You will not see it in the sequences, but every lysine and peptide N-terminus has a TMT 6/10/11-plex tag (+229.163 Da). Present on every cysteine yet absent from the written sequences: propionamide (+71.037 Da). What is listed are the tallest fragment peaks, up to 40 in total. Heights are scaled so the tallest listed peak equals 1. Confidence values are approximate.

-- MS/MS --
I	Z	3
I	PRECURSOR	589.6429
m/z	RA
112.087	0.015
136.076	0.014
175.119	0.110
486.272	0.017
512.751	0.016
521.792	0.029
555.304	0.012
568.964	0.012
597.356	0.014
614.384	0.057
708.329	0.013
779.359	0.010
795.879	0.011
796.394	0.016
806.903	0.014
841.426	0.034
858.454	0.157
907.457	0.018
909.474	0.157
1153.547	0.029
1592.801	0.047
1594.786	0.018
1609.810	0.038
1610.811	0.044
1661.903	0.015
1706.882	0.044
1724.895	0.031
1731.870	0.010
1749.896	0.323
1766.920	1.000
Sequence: RLDEDLAGYCRR - 0.99
Modified residues: only the fixed ones | Elemental formula: C71[13C]4H124N23[15N]O23S | Calculated mass: 1765.9096 Da | Precursor mass error: -1.6 ppm | Matched intensity: 75% | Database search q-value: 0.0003 | Protein match: 2',3'-cyclic-nucleotide 3'-phosphodiesterase (Cnp, P16330) | Residues: 102-113 | Species: Mus musculus | Order not shown by the fragments: R1-D3, G8-R11
Ion assignments: 175.12: y1 | 796.39: y6 | 909.47: y7 | 512.75: y8++ | 1153.55: y9 | 614.38: b3 | 858.45: b5 | 486.27: b6++ | 521.79: b7++ | 1592.80: b11 | 708.33: y5-NH3 | 779.36: y6-NH3 | 597.36: b3-NH3 | 841.43: b5-NH3 | 1766.92: p | 112.09: imm. R-NH3 | 136.08: imm. Y

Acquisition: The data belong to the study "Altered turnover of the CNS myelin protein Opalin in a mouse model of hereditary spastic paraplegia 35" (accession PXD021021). Sampled organism(s): Mus musculus. The study asks how loss of fatty acid 2-hydroxylase (FA2H), the cause of spastic paraplegia 35, changes the protein make-up of central nervous system myelin. Brain myelin from wild-type and FA2H knockout mice aged 6, 13 and 17 months was compared by TMT-labelled quantitative proteomics. Enzyme used for proteolysis: trypsin. The mass spectrometer used for acquisition was LTQ Orbitrap Velos. Charge deconvolution was applied to those fragments whose charge was readable.